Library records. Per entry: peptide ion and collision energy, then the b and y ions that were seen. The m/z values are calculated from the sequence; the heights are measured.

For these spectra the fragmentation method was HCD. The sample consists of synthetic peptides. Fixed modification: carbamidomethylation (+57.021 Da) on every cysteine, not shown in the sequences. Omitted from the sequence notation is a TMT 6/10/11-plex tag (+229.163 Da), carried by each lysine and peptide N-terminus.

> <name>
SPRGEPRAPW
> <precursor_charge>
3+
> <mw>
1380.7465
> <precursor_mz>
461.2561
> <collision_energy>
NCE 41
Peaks
• (205.097,0.131) = y1
• (285.682,0.167) = b3^2
• (302.150,0.690) = y2
• (313.674,0.024) = y5^2
• (314.192,0.071) = b4^2
• (317.202,0.655) = b1
• (373.187,0.083) = y3
• (378.714,0.667) = b5^2
• (427.240,0.167) = b6^2
• (505.291,0.036) = b7^2
• (529.288,0.048) = y4
• (533.283,0.119) = y9^2
• (626.341,1.000) = y5
• (755.383,0.024) = y6
• (756.420,0.048) = b5
• (812.405,0.250) = y7
• (853.473,0.060) = b6

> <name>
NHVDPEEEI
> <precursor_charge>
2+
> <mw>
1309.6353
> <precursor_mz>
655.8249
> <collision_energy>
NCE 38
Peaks
• (132.102,0.090) = y1
• (261.145,0.010) = y2
• (344.213,0.130) = b1
• (348.187,0.720) = b4^2
• (390.187,0.010) = y3
• (396.714,0.110) = b5^2
• (461.235,0.250) = b6^2
• (481.272,0.440) = b2
• (525.756,0.130) = b7^2
• (580.340,0.290) = b3
• (590.278,0.040) = b8^2
• (616.282,0.050) = y5
• (695.367,1.000) = b4
• (792.420,0.020) = b5
• (921.463,0.070) = b6
• (1050.505,0.040) = b7

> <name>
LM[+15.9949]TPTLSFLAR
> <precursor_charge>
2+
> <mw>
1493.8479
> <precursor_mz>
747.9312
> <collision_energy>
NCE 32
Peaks
• (175.119,0.652) = y1
• (246.156,0.043) = y2
• (343.254,0.696) = b1
• (490.290,0.217) = b2
• (506.309,0.087) = y4
• (591.337,0.217) = b3
• (593.341,0.087) = y5
• (706.425,0.087) = y6
• (789.438,0.087) = b5
• (902.522,0.174) = b6
• (904.525,1.000) = y8
• (989.554,0.217) = b7
• (1005.573,0.348) = y9
• (1136.622,0.174) = b8
• (1152.608,0.304) = y10
• (1249.706,0.130) = b9
• (1320.744,0.174) = b10

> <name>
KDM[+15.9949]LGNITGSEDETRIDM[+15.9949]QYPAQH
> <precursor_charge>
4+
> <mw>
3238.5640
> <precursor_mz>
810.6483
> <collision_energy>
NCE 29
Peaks
• (156.077,1.000) = y1
• (284.135,0.091) = y2
• (351.731,0.364) = b2^2
• (452.225,0.455) = y4
• (623.865,0.182) = b7^2
• (674.389,0.091) = b8^2
• (688.325,0.091) = y11^2
• (784.070,0.273) = b17^3
• (833.082,0.091) = b18^3
• (868.451,0.091) = b12^2
• (875.768,0.273) = b19^3
• (930.123,0.636) = b20^3
• (986.153,0.273) = b22^3
• (1028.839,0.273) = b23^3

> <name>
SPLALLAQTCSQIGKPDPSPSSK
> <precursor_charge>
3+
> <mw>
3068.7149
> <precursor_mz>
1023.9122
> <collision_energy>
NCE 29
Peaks
• (317.202,0.207) = b1
• (376.276,0.172) = y1
• (527.339,0.069) = b3
• (598.376,0.138) = b4
• (647.393,0.172) = y4
• (700.911,0.069) = y9^2
• (711.460,0.172) = b5
• (729.422,0.138) = y10^2
• (785.964,0.034) = y11^2
• (824.544,0.138) = b6
• (831.477,1.000) = y6
• (895.581,0.103) = b7
• (973.524,0.034) = y14^2
• (1014.090,0.448) = b15^2
• (1024.048,0.689) = y15^2
• (1043.557,0.414) = y8
• (1120.130,0.655) = b17^2
• (1123.596,0.138) = y17^2
• (1180.138,0.103) = y18^2
• (1236.680,0.069) = y19^2
• (1272.199,0.034) = y20^2
• (1377.267,0.103) = y22^2
• (1457.836,0.241) = y10
• (1499.809,0.034) = b12